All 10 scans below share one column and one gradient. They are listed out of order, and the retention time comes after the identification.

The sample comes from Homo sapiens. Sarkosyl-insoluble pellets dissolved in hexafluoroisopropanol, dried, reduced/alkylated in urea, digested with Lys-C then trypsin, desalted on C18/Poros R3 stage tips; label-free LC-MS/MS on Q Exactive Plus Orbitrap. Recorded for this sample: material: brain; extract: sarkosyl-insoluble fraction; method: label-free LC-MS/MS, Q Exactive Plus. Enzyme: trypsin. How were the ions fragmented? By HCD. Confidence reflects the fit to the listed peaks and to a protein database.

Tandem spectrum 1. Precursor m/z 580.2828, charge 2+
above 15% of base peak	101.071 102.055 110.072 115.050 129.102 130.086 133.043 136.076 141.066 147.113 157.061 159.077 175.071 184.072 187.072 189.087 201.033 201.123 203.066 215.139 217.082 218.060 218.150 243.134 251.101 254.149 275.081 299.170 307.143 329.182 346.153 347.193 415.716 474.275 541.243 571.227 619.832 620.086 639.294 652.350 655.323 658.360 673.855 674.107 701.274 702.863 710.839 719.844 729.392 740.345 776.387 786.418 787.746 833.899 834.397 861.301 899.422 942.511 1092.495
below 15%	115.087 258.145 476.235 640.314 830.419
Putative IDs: {"GC(+57.02)GVGAPSPMVK": "99%"}
Fragment annotation:
m/z 129.102: y1-H2O
m/z 130.086: y1-NH3
m/z 133.043: immonium C(cam)
m/z 147.113: y1
m/z 218.060: b2
m/z 275.081: b3
m/z 474.275: y4
m/z 658.360: y6
m/z 729.392: y7
m/z 786.418: y8
m/z 942.511: y10
Looks chimeric with: QGLC(+57.02)C(+57.02)SFC(+57.02)K, charge 2, m/z 580.24; its peaks: b3 299.170, y2 307.143, y4 541.243, y5 701.274, y6 861.301
Recorded at 51.6 min

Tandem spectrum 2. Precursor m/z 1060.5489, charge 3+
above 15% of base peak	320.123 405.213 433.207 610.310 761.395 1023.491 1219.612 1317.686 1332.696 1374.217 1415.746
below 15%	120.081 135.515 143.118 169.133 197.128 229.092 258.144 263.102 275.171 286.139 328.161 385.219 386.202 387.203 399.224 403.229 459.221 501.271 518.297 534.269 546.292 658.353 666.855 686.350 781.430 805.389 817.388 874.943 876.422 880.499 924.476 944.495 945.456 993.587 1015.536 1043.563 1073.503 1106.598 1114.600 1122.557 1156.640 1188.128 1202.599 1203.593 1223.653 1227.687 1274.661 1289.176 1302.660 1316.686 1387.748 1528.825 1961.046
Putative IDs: {"FDGILGMAYPRISVNNVLPVFDNLMQQK": "99%"}
Fragment annotation:
m/z 120.081: immonium F
m/z 169.133: int PV-CO
m/z 197.128: int PV
m/z 229.092: int NN
m/z 258.144: y2-NH3
m/z 263.102: b2
m/z 275.171: y2
m/z 286.139: int DGI
m/z 320.123: b3
m/z 328.161: int VNN
m/z 385.219: y3-H2O
m/z 386.202: y3-NH3
m/z 399.224: int DGIL
m/z 403.229: y3
m/z 405.213: a4
m/z 433.207: b4
m/z 459.221: int PVFD
m/z 518.297: a5
m/z 534.269: y4
m/z 546.292: b5
m/z 610.310: y10^2
m/z 666.855: y11^2
m/z 686.350: int PVFDNL
m/z 761.395: y6
m/z 805.389: b8
m/z 874.943: b16^2
m/z 876.422: y7
m/z 924.476: b17^2
m/z 1023.491: y8
m/z 1106.598: y19^2
m/z 1122.557: y9
m/z 1188.128: y20^2
m/z 1203.593: b11-H2O
m/z 1219.612: y10
m/z 1223.653: y21^2
m/z 1289.176: y22^2
m/z 1316.686: b12-H2O
m/z 1317.686: y23^2
m/z 1332.696: y11
m/z 1374.217: y24^2
Recorded at 148.9 min

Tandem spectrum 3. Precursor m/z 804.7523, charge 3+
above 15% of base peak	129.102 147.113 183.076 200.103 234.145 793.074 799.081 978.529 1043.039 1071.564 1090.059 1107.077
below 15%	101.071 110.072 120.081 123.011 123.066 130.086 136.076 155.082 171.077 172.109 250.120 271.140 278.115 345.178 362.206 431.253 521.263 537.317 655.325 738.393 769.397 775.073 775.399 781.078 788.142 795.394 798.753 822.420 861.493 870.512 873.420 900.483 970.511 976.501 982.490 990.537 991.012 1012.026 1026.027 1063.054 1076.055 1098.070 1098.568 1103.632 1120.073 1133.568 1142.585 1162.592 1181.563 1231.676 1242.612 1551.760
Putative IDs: {"AQAGEGVRPSPMQLELRMVQSK": "99%"}
Fragment annotation:
m/z 101.071: immonium Q
m/z 129.102: y1-H2O
m/z 130.086: y1-NH3
m/z 147.113: y1
m/z 172.109: a2
m/z 183.076: b2-NH3
m/z 200.103: b2
m/z 234.145: y2
m/z 271.140: b3
m/z 345.178: y3-NH3
m/z 362.206: y3
m/z 431.253: y7^2
m/z 655.325: b13^2
m/z 738.393: y20^3
m/z 769.397: b8
m/z 781.078: y21^3
m/z 798.753: parent-H2O^3
m/z 799.081: parent-NH3^3
m/z 822.420: y14^2
m/z 861.493: y7
m/z 900.483: y15^2
m/z 976.501: b18^2
m/z 978.529: y17^2
m/z 990.537: y8
m/z 1026.027: b19^2
m/z 1043.039: y18^2
m/z 1063.054: y19-NH3^2
m/z 1071.564: y19^2
m/z 1090.059: b20^2
m/z 1098.070: y20-H2O^2
m/z 1098.568: y20-NH3^2
m/z 1103.632: y9
m/z 1107.077: y20^2
m/z 1133.568: b21^2
m/z 1162.592: y21-NH3^2
m/z 1181.563: b12
m/z 1231.676: y10
m/z 1551.760: b15
Recorded at 121.0 min

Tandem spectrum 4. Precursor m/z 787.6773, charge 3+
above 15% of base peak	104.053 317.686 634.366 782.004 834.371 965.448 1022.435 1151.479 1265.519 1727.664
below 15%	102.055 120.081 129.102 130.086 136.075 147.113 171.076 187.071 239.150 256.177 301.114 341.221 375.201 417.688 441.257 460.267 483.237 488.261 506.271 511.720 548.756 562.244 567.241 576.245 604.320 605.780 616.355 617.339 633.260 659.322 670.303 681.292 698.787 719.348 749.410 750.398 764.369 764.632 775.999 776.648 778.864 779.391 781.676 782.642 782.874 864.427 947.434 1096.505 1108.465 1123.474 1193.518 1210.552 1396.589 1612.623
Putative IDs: {"VRGQYDDMGENMTDDPRSFK": "99%"}
Fragment annotation:
m/z 102.055: immonium E
m/z 104.053: immonium M
m/z 120.081: b2-NH3^2
m/z 129.102: y1-H2O
m/z 130.086: y1-NH3
m/z 136.075: immonium Y
m/z 147.113: y1
m/z 187.071: int GE
m/z 239.150: b2-NH3
m/z 256.177: b2
m/z 301.114: int GEN
m/z 317.686: y5^2
m/z 375.201: y6^2
m/z 417.688: b7^2
m/z 441.257: b4
m/z 483.237: y8^2
m/z 488.261: int PRSF
m/z 511.720: b9^2
m/z 548.756: y9^2
m/z 567.241: b10-H2O^2
m/z 576.245: b10^2
m/z 604.320: b5
m/z 605.780: y10^2
m/z 616.355: y5-H2O
m/z 617.339: y5-NH3
m/z 633.260: b11^2
m/z 634.366: y5
m/z 670.303: y11^2
m/z 698.787: b12^2
m/z 719.348: b6
m/z 781.676: parent-H2O^3
m/z 782.004: parent-NH3^3
m/z 834.371: b7
m/z 864.427: y7
m/z 1022.435: b9
m/z 1096.505: y9
m/z 1151.479: b10
m/z 1193.518: y10-NH3
m/z 1210.552: y10
m/z 1265.519: b11
m/z 1612.623: b14
m/z 1727.664: b15
Recorded at 80.1 min

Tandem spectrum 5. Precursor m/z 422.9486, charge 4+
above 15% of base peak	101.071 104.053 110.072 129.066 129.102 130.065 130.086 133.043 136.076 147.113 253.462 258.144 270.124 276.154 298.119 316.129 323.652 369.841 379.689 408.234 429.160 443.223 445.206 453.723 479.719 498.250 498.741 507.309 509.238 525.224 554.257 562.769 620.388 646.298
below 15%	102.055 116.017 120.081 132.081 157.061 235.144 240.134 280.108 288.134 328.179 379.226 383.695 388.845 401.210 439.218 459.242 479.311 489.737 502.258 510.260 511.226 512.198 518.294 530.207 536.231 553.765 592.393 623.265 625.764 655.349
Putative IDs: {"EWMTQQTEHNKEK": "99%"}
Fragment annotation:
m/z 101.071: immonium Q
m/z 102.055: a1
m/z 104.053: immonium M
m/z 110.072: immonium H
m/z 129.102: y1-H2O
m/z 130.086: y1-NH3
m/z 147.113: y1
m/z 258.144: y2-H2O
m/z 276.154: y2
m/z 288.134: a2
m/z 298.119: b2-H2O
m/z 316.129: b2
m/z 328.179: y5^2
m/z 383.695: y6-H2O^2
m/z 429.160: b3-H2O
m/z 443.223: y7^2
m/z 498.250: y8-H2O^2
m/z 498.741: y8-NH3^2
m/z 518.294: y4
m/z 530.207: b4-H2O
m/z 562.769: y9-NH3^2
m/z 655.349: y5
Looks chimeric with: RPPGVLHC(+57.02)TTK, charge 3, m/z 422.56; its peaks: b4 408.234, y4 509.238, b6 620.388, y5 646.298
Recorded at 22.1 min

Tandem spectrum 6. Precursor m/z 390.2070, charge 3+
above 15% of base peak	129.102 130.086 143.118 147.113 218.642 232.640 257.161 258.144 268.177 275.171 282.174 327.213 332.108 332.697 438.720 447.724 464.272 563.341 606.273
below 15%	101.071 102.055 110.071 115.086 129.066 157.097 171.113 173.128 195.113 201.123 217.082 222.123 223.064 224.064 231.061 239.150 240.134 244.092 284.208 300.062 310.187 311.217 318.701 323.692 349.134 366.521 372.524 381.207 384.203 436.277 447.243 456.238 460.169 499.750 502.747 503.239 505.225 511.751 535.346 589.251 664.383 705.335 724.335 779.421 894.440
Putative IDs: {"GLRHVTDDQK": "99%"}
Fragment annotation:
m/z 101.071: immonium Q
m/z 110.071: immonium H
m/z 129.102: y1-H2O
m/z 130.086: y1-NH3
m/z 143.118: a2
m/z 147.113: y1
m/z 171.113: b2
m/z 173.128: int VT-CO
m/z 201.123: int VT
m/z 217.082: int TD
m/z 231.061: int DD
m/z 232.640: b4^2
m/z 244.092: int DQ
m/z 257.161: y2-H2O
m/z 258.144: y2-NH3
m/z 275.171: y2
m/z 282.174: b5^2
m/z 310.187: b3-NH3
m/z 323.692: b6-H2O^2
m/z 327.213: b3
m/z 332.108: int TDD
m/z 332.697: b6^2
m/z 381.207: b7-H2O^2
m/z 384.203: parent-H2O^3
m/z 436.277: a4
m/z 438.720: b8-H2O^2
m/z 447.243: b4-NH3
m/z 447.724: b8^2
m/z 460.169: int TDDQ
m/z 464.272: b4
m/z 499.750: y8^2
m/z 502.747: b9-H2O^2
m/z 503.239: b9-NH3^2
m/z 505.225: y4
m/z 511.751: b9^2
m/z 535.346: a5
m/z 563.341: b5
m/z 589.251: y5-NH3
m/z 606.273: y5
m/z 664.383: b6
m/z 705.335: y6
m/z 779.421: b7
m/z 894.440: b8
Recorded at 16.1 min

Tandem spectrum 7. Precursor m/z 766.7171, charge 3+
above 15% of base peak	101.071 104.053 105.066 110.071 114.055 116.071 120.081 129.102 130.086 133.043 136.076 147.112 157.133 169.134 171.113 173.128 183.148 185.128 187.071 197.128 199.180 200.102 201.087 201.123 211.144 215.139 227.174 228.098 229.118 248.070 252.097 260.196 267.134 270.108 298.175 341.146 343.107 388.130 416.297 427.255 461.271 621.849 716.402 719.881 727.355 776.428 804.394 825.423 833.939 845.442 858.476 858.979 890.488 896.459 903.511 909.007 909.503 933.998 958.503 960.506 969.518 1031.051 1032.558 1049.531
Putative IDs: {"(+42.01)-ASC(+57.02)ASIDIEDATQHLRDILK": "99%"}
Fragment annotation:
m/z 101.071: immonium Q
m/z 110.071: immonium H
m/z 114.055: b1
m/z 129.102: y1-H2O
m/z 130.086: y1-NH3
m/z 133.043: immonium C(cam)
m/z 147.112: y1
m/z 201.087: b2
m/z 260.196: y2
m/z 343.107: b3-H2O
m/z 719.881: y12^2
m/z 776.428: y13^2
m/z 825.423: y14-NH3^2
m/z 833.939: y14^2
m/z 890.488: y15^2
m/z 933.998: y16^2
m/z 960.506: y17-H2O^2
m/z 969.518: y17^2
m/z 1049.531: y18^2
Recorded at 148.2 min

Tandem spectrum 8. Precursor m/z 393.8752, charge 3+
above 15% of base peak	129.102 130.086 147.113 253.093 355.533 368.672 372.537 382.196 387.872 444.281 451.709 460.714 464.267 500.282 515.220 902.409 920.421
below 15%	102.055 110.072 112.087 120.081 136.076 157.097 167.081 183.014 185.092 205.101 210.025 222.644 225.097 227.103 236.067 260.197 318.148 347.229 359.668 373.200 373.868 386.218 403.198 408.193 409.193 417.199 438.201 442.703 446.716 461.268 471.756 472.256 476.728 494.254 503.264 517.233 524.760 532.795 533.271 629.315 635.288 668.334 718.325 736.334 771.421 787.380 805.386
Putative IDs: {"DHRPETPSIK": "99%"}
Fragment annotation:
m/z 102.055: immonium E
m/z 110.072: immonium H
m/z 112.087: immonium R-NH3
m/z 129.102: y1-H2O
m/z 130.086: y1-NH3
m/z 147.113: y1
m/z 157.097: int PS-CO
m/z 167.081: int PS-H2O
m/z 185.092: int PS
m/z 205.101: b3^2
m/z 222.644: y4^2
m/z 225.097: a2
m/z 227.103: int PE
m/z 253.093: b2
m/z 260.197: y2
m/z 318.148: b5^2
m/z 347.229: y3
m/z 355.533: y9^3
m/z 359.668: b6-H2O^2
m/z 368.672: b6^2
m/z 386.218: y7^2
m/z 387.872: parent-H2O^3
m/z 408.193: b7-H2O^2
m/z 409.193: b3
m/z 417.199: b7^2
m/z 444.281: y4
m/z 451.709: b8-H2O^2
m/z 460.714: b8^2
m/z 464.267: y8^2
m/z 532.795: y9^2
m/z 635.288: b5
m/z 718.325: b6-H2O
m/z 736.334: b6
m/z 771.421: y7
m/z 902.409: b8-H2O
m/z 920.421: b8
Recorded at 20.9 min

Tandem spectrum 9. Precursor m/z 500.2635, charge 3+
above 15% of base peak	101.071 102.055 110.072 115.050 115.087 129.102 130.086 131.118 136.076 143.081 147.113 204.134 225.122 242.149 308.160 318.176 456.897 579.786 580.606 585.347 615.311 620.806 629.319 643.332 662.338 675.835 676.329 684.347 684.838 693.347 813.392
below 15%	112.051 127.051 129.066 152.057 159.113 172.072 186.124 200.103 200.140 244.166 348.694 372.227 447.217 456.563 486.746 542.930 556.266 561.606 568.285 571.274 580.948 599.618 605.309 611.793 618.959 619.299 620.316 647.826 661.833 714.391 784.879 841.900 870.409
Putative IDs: {"IQVYSRHPAENGK": "99%"}
Fragment annotation:
m/z 101.071: immonium Q
m/z 102.055: immonium E
m/z 110.072: immonium H
m/z 129.102: y1-H2O
m/z 130.086: y1-NH3
m/z 136.076: immonium Y
m/z 147.113: y1
m/z 172.072: int NG
m/z 186.124: y2-H2O
m/z 204.134: y2
m/z 225.122: b2-NH3
m/z 242.149: b2
m/z 308.160: y6^2
m/z 318.176: y3
m/z 447.217: y4
m/z 571.274: y10-NH3^2
m/z 579.786: y10^2
m/z 615.311: y6
m/z 620.316: y11-H2O^2
m/z 620.806: y11-NH3^2
m/z 629.319: y11^2
m/z 684.347: y12-H2O^2
m/z 684.838: y12-NH3^2
m/z 693.347: y12^2
Recorded at 19.1 min

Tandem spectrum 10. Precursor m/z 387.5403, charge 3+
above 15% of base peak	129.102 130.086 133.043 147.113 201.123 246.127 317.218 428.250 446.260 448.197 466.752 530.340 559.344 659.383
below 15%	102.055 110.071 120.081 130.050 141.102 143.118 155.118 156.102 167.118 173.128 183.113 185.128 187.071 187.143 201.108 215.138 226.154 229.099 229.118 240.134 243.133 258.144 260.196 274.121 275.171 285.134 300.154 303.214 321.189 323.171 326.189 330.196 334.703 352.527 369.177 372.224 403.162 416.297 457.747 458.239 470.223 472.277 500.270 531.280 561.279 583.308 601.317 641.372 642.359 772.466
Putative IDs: {"DLC(+57.02)LENLRK": "99%"}
Fragment annotation:
m/z 102.055: immonium E
m/z 129.102: y1-H2O
m/z 130.086: y1-NH3
m/z 133.043: immonium C(cam)
m/z 147.113: y1
m/z 201.123: a2
m/z 215.138: int LE-CO
m/z 229.118: b2
m/z 243.133: int LE
m/z 246.127: int LC(+57.02)-CO
m/z 274.121: int LC(+57.02)
m/z 303.214: y2
m/z 321.189: y5-H2O^2
m/z 330.196: y5^2
m/z 403.162: int C(+57.02)LE
m/z 416.297: y3
m/z 457.747: y7-H2O^2
m/z 458.239: y7-NH3^2
m/z 466.752: y7^2
m/z 530.340: y4
m/z 641.372: y5-H2O
m/z 642.359: y5-NH3
m/z 659.383: y5
m/z 772.466: y6
Looks chimeric with: KEELTLEGIK, charge 3, m/z 387.22; its peaks: b2 258.144, y2 260.196, y3 317.218, y4 446.260, b4 500.270, y5 559.344, b5 601.317
Recorded at 76.9 min